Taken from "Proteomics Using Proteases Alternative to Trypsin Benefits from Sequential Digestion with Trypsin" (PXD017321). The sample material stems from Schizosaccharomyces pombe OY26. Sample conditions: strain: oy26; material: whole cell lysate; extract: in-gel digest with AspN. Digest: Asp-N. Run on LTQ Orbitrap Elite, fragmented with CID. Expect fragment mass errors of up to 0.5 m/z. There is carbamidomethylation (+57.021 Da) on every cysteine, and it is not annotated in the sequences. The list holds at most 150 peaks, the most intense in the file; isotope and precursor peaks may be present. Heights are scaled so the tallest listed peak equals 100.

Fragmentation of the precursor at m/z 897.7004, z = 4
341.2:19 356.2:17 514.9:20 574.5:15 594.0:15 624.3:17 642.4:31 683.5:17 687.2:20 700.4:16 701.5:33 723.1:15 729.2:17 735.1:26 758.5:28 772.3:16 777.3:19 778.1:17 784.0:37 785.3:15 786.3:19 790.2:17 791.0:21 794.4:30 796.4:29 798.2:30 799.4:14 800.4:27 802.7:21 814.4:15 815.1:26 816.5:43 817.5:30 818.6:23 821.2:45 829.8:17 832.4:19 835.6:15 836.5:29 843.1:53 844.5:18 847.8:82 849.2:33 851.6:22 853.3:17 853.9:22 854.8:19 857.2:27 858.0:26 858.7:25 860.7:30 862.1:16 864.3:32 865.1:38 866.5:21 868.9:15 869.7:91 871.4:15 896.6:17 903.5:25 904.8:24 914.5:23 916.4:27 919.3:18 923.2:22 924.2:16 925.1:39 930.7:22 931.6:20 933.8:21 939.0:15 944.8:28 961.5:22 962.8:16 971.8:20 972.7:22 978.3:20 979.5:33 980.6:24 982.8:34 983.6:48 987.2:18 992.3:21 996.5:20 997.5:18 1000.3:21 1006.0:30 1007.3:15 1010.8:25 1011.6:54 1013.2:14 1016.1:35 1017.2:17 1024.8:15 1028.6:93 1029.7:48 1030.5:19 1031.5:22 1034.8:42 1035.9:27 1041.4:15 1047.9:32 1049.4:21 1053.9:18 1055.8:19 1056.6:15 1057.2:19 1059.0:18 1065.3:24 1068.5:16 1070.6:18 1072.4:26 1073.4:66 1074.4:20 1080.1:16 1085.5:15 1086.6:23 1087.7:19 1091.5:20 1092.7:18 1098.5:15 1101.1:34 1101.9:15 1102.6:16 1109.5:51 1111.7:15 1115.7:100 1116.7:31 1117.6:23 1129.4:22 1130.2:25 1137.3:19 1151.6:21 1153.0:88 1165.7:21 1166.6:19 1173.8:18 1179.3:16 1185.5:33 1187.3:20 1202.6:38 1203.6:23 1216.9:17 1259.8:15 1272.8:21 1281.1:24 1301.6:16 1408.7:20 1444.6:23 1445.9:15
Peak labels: 574.5 y5+, 816.5 y7+, 1028.6 y9+, 1115.7 y10+, 1202.6 y11+, 843.1 y15++, 923.2 y16++, 979.5 y17++, 1101.1 y19++, 1165.7 y20++, 1016.1 y27+++, 642.4 b6+, 903.5 b9+, 1444.6 b14+, 1137.3 b20++, 925.1 y24+++ or b25+++, 1029.7 y9+ M+1, 1116.7 y10+ M+1, 1203.6 y11+ M+1
Possible identities:
#1 DSPDKVSSSPEEEGWICKIKLSSPDELKSLLN (high)
Modified residues: only the fixed ones
Molecular formula: C155H251N39O56S
Calculated mass: 3586.7713 Da
Precursor mass error: +0.3 ppm
Explained intensity: 19%
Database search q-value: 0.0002
Protein's organism: Schizosaccharomyces pombe
Observed mass: 3586.772 Da